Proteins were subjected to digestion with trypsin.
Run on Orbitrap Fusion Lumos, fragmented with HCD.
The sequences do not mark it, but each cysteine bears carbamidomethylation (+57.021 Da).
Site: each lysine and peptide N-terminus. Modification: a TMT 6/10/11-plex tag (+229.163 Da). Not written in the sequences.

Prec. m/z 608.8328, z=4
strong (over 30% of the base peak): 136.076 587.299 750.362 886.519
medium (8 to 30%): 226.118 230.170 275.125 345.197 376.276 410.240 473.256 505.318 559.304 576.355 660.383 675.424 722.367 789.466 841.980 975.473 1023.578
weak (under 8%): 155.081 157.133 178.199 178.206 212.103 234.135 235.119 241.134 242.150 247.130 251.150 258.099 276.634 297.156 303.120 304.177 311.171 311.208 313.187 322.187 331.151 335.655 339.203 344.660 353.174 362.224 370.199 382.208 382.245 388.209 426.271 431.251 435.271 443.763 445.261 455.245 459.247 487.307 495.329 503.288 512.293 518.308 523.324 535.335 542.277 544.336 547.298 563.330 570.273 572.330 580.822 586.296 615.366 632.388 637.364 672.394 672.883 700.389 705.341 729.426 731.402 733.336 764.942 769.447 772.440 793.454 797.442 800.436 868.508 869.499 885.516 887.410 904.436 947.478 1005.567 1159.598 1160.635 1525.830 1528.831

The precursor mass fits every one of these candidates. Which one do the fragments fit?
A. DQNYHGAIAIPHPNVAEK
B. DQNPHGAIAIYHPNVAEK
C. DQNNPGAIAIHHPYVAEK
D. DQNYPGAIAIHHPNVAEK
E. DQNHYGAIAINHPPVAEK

The answer is D, DQNYPGAIAIHHPNVAEK.

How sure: 0.99
Peak identities:
y1 +K: 376.276
y2 +E: 505.318
y3 +A: 576.355
y4 +V: 675.424
y5 +N: 789.466
y6 +P: 886.519
y6++: 443.763
y7 +H: 1023.578
y7++: 512.293
y8 +H: 1160.635
y8++: 580.822
y9++ +I: 637.364
y10++ +A: 672.883
y11++ +I: 729.426
y12++ +A: 764.942
y13++ +G: 793.454
y14++ +P: 841.980
b1 +D: 345.197
b2 +Q: 473.256
b3 +N: 587.299
b4 +Y: 750.362
b6 +PG: 904.436
b7 +A: 975.473
b9 +IA: 1159.598
y2-H2O: 487.307
y5-NH3: 772.440
y6-H2O: 868.508
y6-NH3: 869.499
y7-H2O: 1005.567
y7-H2O++: 503.288
b2-H2O: 455.245
b3-NH3: 570.273
b4-NH3: 733.336
b6-NH3: 887.410
a2: 445.261
a3: 559.304
a4: 722.367
a7: 947.478
int(PG): 155.081
int(PN): 212.103
int(PGA): 226.118
int(HP): 235.119
int(GAI): 242.150
int(HH-CO): 247.130
int(IH): 251.150
int(HH): 275.125
int(PNV): 311.171
int(GAIA): 313.187
int(AIH): 322.187
int(PGAI): 339.203
int(PNVA): 382.208
int(IHH): 388.209
int(PGAIA): 410.240
int(IAIH): 435.271
int(AIHH): 459.247
int(PGAIAI): 523.324
Y immonium: 136.076
cleaved tag: 230.170